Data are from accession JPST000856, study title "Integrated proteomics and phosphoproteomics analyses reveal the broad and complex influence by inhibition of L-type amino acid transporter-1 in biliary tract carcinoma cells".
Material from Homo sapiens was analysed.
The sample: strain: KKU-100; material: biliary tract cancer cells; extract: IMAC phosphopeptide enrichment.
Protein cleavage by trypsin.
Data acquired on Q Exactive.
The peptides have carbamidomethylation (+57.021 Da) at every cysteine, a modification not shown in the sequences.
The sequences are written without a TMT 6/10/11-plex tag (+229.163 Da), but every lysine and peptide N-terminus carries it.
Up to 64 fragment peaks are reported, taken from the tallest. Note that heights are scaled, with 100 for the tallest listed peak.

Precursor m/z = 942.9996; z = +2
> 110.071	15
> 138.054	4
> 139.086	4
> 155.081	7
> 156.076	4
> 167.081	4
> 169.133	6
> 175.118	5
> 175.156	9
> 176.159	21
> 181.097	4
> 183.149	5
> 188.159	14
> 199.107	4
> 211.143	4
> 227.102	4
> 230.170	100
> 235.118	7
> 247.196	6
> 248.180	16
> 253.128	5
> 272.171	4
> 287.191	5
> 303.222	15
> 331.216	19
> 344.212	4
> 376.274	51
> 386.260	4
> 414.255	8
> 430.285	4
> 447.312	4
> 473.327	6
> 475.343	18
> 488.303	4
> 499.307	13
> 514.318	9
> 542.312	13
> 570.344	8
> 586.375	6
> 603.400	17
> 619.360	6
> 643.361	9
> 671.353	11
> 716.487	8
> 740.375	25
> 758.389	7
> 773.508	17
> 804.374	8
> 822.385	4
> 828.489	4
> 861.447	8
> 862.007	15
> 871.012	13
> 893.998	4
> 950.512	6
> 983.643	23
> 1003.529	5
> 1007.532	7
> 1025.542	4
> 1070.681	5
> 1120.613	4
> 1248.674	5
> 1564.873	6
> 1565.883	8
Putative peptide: TM[+15.9949]QES[+79.9663]PLGLQVK
ID confidence: confident, 98%
Molecular formula: C73[13C]8H140N17[15N]2O27PS
Monoisotopic mass: 1883.9833 Da
Error: +0.7 ppm
Matched intensity: 47%
Bonds covered: 7 of 11
Measured neutral mass: 1883.985 Da
Order not fixed by the main ion series: M2-S5, P6-L7
Peak annotations: 230.170 = whole tag, 303.222 = a1, 331.216 = b1, 376.274 = y1, 414.255 = b2-CH4SO, 475.343 = y2, 542.312 = b3-CH4SO, 586.375 = y3-NH3, 603.400 = y3, 671.353 = b4-CH4SO, 716.487 = y4, 773.508 = y5, 804.374 = b5-H3PO4, 983.643 = y7